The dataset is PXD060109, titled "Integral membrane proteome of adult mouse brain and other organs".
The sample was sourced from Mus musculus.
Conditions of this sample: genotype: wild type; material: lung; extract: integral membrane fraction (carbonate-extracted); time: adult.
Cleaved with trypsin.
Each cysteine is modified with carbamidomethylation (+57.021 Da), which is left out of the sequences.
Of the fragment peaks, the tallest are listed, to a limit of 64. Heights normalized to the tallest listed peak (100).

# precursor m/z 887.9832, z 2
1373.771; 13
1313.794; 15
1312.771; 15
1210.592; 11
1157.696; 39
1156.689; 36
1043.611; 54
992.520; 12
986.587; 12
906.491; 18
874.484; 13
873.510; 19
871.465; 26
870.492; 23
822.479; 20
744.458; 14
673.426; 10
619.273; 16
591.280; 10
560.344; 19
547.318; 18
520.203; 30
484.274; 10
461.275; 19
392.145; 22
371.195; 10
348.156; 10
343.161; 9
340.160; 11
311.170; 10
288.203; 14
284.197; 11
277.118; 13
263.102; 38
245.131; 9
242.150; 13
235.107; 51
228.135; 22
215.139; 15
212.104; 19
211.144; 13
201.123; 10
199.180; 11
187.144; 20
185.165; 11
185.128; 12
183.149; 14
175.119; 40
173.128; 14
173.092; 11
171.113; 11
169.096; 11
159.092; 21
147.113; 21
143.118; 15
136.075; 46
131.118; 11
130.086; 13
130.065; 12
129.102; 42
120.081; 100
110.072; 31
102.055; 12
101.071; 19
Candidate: DFEAGVLGLEAIVNSIK, very high
PTMs: none; Mass error: +0.3 ppm; Intensity explained: 51%; Bond coverage: 13 of 16; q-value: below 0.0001; Source protein: Toll-like receptor 3 (Tlr3, Q99MB1); Location: 793-809; Protein's organism: Mus musculus; Precursor neutral mass: 1773.952 Da; Residues the ladder does not order: D1-F2, N14-I16
Peak assignments: 147.11 [y1] | 461.28 [y4] | 560.34 [y5] | 673.43 [y6] | 744.46 [y7] | 873.51 [y8] | 986.59 [y9] | 1043.61 [y10] | 1156.69 [y11] | 1312.77 [y13] | 263.10 [b2] | 392.15 [b3] | 520.20 [b5] | 619.27 [b6] | 129.10 [y1-H2O] | 130.09 [y1-NH3] | 235.11 [a2] | 591.28 [a6] | 228.14 [int. AGV] | 284.20 [int. LGL] | 348.16 [int. FEA] | 371.20 [int. GLEA] | 102.06 [imm E] | 120.08 [imm F] | 1157.70 [y11 M+1]